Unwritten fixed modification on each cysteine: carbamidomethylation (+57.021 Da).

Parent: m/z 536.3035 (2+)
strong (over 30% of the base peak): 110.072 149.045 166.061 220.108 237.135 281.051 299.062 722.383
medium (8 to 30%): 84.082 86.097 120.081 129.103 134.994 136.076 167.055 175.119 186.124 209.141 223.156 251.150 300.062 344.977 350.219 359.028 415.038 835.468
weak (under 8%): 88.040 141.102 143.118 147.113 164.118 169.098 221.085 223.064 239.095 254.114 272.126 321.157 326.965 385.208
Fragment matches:
175.119,y1 +R
722.383,y6
835.468,y7 +L
237.135,b2 +VH
350.219,b3 +L
321.157,y2-NH3
209.141,a2
223.156,internal HL-CO
251.150,internal HL
254.114,internal PSS-H2O
272.126,internal PSS
385.208,internal LPSS
86.097,immonium L/I
110.072,immonium H
136.076,immonium Y
Proposed sequence: VHLPSSIYR
Confidence in the match: high, 90%
Elemental formula: C49H78N14O13
Monoisotopic mass: 1070.5873 Da
Mass error: +4.8 ppm
Cleavages seen: 3 of 8
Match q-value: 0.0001
Species: Homo sapiens
Observed mass: 1070.592 Da
Order not fixed by the main ion series: V1-H2, P4-Y8

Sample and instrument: The sample under study is from Homo sapiens. Proteins were cut into peptides with trypsin. Acquired on Q Exactive with HCD.